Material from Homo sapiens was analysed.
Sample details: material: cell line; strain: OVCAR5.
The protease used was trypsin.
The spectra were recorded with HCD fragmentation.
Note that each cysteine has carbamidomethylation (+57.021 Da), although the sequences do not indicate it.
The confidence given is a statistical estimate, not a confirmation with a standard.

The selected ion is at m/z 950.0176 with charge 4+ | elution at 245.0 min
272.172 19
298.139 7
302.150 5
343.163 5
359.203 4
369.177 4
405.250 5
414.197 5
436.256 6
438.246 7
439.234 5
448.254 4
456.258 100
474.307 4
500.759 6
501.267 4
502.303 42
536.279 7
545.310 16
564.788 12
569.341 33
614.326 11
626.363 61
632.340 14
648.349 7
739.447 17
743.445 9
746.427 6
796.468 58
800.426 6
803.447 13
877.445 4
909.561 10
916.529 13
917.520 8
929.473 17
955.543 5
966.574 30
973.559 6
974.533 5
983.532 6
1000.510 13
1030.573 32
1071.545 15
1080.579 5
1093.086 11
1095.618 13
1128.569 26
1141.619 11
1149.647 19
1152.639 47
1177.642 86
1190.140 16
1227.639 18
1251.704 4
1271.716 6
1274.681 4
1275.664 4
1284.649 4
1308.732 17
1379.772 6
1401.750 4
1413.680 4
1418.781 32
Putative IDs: {"LQPPPPLPFGLGGFPPPPGVSPAEAAGVGEGLGLGLPSPR": 0.99}
Modifications: none
Formula: C178H274N44O48
Calculated monoisotopic mass: 3796.0352 Da
Error: +1.6 ppm
Intensity explained: 61%
Cleavages seen: 20 of 39
Assignments: 272.172 (y2), 359.203 (y3), 456.258 (y4), 569.341 (y5), 626.363 (y6), 739.447 (y7), 796.468 (y8), 909.561 (y9), 966.574 (y10), 1095.618 (y11), 1152.639 (y12), 1251.704 (y13), 1308.732 (y14), 1379.772 (y15), 1093.086 (y24 2+), 1141.619 (y25 2+), 1190.140 (y26 2+), 436.256 (b4), 743.445 (b7), 1271.716 (b13), 1418.781 (b14), 438.246 (y4-H2O), 439.234 (y4-NH3), 1401.750 (b14-NH3), 298.139 (int PAE), 302.150 (int PFG), 343.163 (int AEAA), 369.177 (int PAEA), 405.250 (int PPPL), 448.254 (int PPPGV), 502.303 (int PPPPL), 545.310 (int PPPPGV)